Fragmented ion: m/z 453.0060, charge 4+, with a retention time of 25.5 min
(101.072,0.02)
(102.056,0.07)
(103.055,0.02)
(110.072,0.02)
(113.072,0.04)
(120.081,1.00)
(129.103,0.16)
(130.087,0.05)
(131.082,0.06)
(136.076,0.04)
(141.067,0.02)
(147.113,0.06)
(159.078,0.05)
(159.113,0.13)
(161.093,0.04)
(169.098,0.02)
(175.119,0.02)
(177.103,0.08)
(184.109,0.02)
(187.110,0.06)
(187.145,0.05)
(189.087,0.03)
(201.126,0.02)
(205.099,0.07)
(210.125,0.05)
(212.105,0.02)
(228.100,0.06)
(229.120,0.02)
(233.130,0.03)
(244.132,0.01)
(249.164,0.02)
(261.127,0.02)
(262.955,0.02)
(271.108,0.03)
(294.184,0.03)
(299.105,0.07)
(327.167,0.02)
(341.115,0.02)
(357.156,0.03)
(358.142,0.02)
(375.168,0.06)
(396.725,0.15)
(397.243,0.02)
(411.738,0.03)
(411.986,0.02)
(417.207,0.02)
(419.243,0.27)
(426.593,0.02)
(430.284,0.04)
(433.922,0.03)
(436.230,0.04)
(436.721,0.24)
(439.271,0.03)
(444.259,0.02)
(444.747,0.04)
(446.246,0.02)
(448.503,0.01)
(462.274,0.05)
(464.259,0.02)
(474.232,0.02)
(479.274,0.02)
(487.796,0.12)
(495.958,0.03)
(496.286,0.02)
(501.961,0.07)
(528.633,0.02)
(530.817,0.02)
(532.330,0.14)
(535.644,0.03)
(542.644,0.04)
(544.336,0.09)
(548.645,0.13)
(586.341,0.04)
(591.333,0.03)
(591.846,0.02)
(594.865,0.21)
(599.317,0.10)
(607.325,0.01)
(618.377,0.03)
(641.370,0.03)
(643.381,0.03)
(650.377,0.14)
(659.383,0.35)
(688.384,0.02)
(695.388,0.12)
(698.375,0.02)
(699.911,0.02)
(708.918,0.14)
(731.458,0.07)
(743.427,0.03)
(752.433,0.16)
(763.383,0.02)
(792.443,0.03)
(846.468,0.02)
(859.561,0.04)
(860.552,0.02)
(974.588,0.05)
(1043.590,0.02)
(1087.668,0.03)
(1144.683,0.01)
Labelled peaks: Imm-E 102.056; Imm-F 120.081; y_1-H2O 129.103; y_1-NH3 130.087; GT-CO internal 131.082; GT-H2O internal 141.067; y_1 147.113; GT internal 159.078; SV-CO internal 159.113; TS-CO internal 161.093; PA internal 169.098; a_2 177.103; SV internal 187.110; TS internal 189.087; VE-CO internal 201.126; b_2 205.099; VE internal 229.120; DK internal 244.132; y_2 294.184; b_4-H2O 375.168; y_7++ 430.284; parent-H2O++++ 448.503; y_4 462.274; b_5-H2O 474.232; y_8-NH3++ 479.274; y_8++ 487.796; y_13+++ 501.961; y_14+++ 535.644; y_9++ 544.336; y_10-NH3++ 586.341; y_10++ 594.865; y_5 618.377; y_11-H2O++ 650.377; y_11++ 659.383; y_12-H2O++ 699.911; y_12++ 708.918; y_6 731.458; y_13-H2O++ 743.427; y_13++ 752.433; y_7 859.561; y_8 974.588; y_9 1087.668
Proposed peptide: FGTSVETLDKLRPAFK
Estimated confidence: 99%
Modifications: none
Precursor mass error: +6.4 ppm
Intensity explained: 61%
Bond coverage: 13 of 15
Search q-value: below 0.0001
Neutral mass: 1807.995 Da
Residues whose order the peaks leave open: F1-G2, P13-A14

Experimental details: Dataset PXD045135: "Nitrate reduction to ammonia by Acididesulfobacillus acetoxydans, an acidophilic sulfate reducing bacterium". The sample was sourced from Acididesulfobacillus acetoxydans. Conditions of this sample: strain: DSM 29876; material: cells; medium: anoxic basal medium with glycerol and yeast extract; time: mid-exponential phase; treatment: nitrate as electron acceptor (20 mM nitrate). The enzyme used for digestion was trypsin. Instrument and fragmentation method: Orbitrap Exploris 480, HCD.